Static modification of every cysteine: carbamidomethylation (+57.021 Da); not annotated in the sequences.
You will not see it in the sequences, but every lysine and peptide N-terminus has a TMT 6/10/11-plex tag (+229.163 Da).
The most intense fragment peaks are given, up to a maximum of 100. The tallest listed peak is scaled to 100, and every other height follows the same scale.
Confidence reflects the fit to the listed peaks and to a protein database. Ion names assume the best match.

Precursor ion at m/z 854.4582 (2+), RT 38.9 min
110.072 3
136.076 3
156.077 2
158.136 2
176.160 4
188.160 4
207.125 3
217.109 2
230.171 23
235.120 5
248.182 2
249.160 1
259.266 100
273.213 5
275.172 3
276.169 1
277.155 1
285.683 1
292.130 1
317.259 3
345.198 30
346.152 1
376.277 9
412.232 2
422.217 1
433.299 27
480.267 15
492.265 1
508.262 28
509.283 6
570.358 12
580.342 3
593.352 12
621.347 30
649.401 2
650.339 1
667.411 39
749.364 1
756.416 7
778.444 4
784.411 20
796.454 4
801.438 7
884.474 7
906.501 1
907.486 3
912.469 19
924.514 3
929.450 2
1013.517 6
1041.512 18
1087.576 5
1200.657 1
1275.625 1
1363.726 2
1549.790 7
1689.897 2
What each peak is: 376.277 (y1+), 433.299 (y2+), 570.358 (y3+), 667.411 (y4+), 796.454 (y5+), 924.514 (y6+), 1087.576 (y7+), 1200.657 (y8+), 1363.726 (y9+), 345.198 (b1+), 508.262 (b2+), 621.347 (b3+), 784.411 (b4+), 912.469 (b5+), 1041.512 (b6+), 1275.625 (b8+), 649.401 (y4-H2O+), 778.444 (y5-H2O+), 906.501 (y6-H2O+), 907.486 (y6-NH3+), 480.267 (a2+), 593.352 (a3+), 756.416 (a4+), 884.474 (a5+), 1013.517 (a6+), 207.125 (PH-CO internal), 235.120 (PH internal), 249.160 (YL-CO internal), 277.155 (YL internal), 292.130 (YQ internal), 110.072 (Imm-H), 136.076 (Imm-Y), 230.171 (cleaved tag)
Rank 1: DYLYQEPHGK [99%]
PTMs: only the fixed ones; Monoisotopic mass: 1706.9034 Da; Mass error: -0.9 ppm; Backbone bonds with an ion: 9 of 9; Source protein: Spore coat protein G (cotG, P39801); Location: 23-32; Observed mass: 1706.902 Da; Stretches of unproven order: none

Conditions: Species sampled: Bacillus subtilis PY79. The sample: strain: PY79; material: mature spores; extract: high pH reversed-phase peptide fraction; fraction: 3. The protease here was trypsin. The instrument in this experiment was Orbitrap Fusion.